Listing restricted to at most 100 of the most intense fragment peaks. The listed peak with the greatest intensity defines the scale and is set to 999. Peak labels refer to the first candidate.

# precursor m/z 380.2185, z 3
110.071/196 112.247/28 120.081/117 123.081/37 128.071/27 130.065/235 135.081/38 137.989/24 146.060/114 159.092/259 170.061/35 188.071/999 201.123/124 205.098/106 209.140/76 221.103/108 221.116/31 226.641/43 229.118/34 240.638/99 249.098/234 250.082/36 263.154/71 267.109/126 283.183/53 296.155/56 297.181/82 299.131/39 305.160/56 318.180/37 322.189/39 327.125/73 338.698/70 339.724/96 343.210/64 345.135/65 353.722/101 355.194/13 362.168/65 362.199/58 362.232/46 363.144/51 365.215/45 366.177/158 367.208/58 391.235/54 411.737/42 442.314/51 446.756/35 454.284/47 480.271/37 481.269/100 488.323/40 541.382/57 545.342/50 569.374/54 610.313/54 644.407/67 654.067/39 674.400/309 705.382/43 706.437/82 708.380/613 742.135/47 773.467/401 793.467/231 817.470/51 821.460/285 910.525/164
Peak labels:
205.098 → y1 +W
318.180 → y2 +L
674.400 → y5 +SRL
773.467 → y6 +V
910.525 → y7 +H
229.118 → b2 +VE
366.177 → b3 +H
708.380 → b6 +VSR
821.460 → b7 +L
201.123 → a2
793.467 → a7
343.210 → VSR internal
480.271 → HVSR internal
110.071 → imm H
159.092 → imm W
Best match: VEHVSRLLW
Match probability: 0.99
Could also be: n/a
Modifications: none
Theoretical neutral mass: 1137.6295 Da
Precursor mass error: +3.7 ppm
Protein: Rho GTPase-activating protein 4 (ARHGAP4, P98171)
Precursor neutral mass: 1137.634 Da
Order not shown by the fragments: V1-E2, S5-R6

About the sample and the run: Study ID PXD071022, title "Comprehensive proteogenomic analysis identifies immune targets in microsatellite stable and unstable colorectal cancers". Origin (species): Homo sapiens. Recorded for this sample: material: primary tumor tissue (colon); clinical group: colorectal signet ring cell carcinoma; extract: HLA class I peptides (W6/32 immunoprecipitation). The experiment did not involve protease digestion of the sample. Mass spectrometer used: Orbitrap Ascend.